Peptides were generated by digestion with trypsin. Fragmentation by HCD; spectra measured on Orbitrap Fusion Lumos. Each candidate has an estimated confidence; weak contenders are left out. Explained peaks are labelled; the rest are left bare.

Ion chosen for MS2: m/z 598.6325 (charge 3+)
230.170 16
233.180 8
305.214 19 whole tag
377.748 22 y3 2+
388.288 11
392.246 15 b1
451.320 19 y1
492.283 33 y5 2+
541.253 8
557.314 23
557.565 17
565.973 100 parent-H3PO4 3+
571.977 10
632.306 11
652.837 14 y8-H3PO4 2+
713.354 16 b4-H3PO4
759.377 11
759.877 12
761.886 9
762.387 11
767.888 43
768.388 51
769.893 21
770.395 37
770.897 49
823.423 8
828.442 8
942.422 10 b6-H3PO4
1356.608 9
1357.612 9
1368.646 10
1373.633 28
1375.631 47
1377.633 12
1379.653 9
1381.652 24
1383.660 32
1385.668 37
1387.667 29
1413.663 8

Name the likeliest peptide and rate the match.
* (tmtpro)-SHS(ph)DNDRFK(tmtpro): 99%